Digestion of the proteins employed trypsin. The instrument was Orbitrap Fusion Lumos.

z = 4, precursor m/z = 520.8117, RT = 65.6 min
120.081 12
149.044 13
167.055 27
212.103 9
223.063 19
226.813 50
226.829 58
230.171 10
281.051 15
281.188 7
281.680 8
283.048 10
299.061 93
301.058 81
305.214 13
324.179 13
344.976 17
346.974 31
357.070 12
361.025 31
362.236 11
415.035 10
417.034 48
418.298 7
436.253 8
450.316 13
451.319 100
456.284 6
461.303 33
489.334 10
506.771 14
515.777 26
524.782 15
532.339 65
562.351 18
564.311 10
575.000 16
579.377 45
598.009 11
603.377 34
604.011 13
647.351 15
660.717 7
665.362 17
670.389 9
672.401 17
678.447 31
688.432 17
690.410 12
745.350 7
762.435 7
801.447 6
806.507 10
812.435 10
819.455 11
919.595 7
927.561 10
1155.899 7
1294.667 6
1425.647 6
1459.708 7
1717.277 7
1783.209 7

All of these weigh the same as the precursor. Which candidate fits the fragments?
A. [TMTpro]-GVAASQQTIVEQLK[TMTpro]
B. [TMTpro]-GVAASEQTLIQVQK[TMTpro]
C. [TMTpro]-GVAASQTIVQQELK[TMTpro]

[TMTpro]-GVAASEQTLIQVQK[TMTpro] (B). Matched b and y fragment ions: 6 for A, 11 for B and 6 for C.

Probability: 99%
Assignments:
451.319 y1 +K[TMTpro]
579.377 y2 +Q
678.447 y3 +V
806.507 y4 +Q
919.595 y5 +I
362.236 b1 +[TMTpro]-G
461.303 b2 +V
532.339 b3 +A
603.377 b4 +A
690.410 b5 +S
819.455 b6 +E
562.351 y2-17
281.680 y2-17^2
672.401 b5-18
801.447 b6-18
456.284 internal QTLI
305.214 whole tag